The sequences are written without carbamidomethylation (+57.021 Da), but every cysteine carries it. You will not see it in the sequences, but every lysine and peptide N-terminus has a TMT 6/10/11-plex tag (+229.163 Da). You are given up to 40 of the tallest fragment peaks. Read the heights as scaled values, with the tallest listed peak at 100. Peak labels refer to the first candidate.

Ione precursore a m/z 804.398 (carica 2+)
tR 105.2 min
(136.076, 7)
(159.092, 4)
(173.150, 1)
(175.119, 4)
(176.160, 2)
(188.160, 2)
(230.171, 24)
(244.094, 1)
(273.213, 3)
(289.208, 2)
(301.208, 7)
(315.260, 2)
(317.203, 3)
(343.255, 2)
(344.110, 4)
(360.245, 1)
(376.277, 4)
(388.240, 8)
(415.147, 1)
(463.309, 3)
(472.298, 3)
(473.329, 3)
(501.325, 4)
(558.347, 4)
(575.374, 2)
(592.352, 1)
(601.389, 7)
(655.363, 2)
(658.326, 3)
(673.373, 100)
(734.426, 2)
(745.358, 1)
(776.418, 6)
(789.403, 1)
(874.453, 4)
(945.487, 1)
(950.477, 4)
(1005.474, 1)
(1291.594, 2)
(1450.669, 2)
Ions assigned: immonium Y = 136.08, immonium W = 159.09, y1 = 175.12, intact tag = 230.17, a1 = 289.21, b1 = 317.20, b4 = 658.33, b5 = 745.36, y7 = 950.48, b7 = 1005.47, y10 = 1291.59
Candidate: SPEDSPYLWER (confidence 90%)
PTMs: only the fixed ones
Calculated monoisotopic mass: 1606.7830 Da
Bonds covered: 5 of 10
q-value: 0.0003
Protein match: Glycogen debranching enzyme (GDB1, Q06625)
Location: 507-517
Species: Saccharomyces cerevisiae
Order taken from the database: P2-D4, P6-Y7, L8-E10

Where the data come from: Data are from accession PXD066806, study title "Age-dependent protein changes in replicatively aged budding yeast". Material from Saccharomyces cerevisiae was analysed. The study asks which nuclear proteins change in abundance in the earliest stages of replicative aging in budding yeast. Nuclei from young daughter cells (about 0-2 generations) and moderately aged mother cells (about 6-7 generations) from mini-chemostat aging devices were compared by TMT proteomics, with 5 biological replicates per group multiplexed together. Recorded for this sample: strain: BY4743 (diploid); material: isolated nuclei. Protein digestion was performed with trypsin. The experiment used Q Exactive as its mass spectrometer.